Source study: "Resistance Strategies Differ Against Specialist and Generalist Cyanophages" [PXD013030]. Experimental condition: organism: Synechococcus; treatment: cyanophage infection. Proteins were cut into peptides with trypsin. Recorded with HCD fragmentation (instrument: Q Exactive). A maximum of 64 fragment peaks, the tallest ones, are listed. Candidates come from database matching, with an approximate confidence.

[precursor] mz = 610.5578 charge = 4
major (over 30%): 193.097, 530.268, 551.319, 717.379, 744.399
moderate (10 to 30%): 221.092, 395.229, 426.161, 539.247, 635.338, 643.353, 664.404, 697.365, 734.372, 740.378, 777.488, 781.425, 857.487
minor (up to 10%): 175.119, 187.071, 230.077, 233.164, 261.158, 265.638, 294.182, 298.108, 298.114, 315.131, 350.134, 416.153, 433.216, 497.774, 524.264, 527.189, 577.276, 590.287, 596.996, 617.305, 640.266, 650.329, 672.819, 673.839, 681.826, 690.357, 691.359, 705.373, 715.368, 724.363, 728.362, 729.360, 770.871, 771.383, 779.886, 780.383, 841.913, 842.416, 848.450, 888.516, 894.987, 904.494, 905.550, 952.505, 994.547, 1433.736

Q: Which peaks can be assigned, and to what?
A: y1+ = 175.119; a2+ = 193.097; b2+ = 221.092; int DN = 230.077; y5++ = 265.638; b3+ = 350.134; y4+ = 433.216; y9++ = 497.774; y5+ = 530.268; int PQVDH = 577.276; y16+++ = 596.996; y17+++ = 635.338; y6+ = 643.353; int PQVDHI = 690.357; y18+++ = 697.365; y13++ = 717.379; y19+++ = 740.378; y7+ = 744.399; y14++ = 781.425; y8+ = 857.487; y16++ = 894.987; y17++ = 952.505; y9+ = 994.547

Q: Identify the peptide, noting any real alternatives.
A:
1. GYEWDNIKPQVDHITLPSGNR (prob. 0.99)

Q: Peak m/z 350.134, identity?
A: The ion b3+ gives the peak at m/z 350.134; it corresponds to the first 3 residues (GYE), charge 1+.

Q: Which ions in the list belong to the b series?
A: b2 and b3.

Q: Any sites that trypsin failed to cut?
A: None.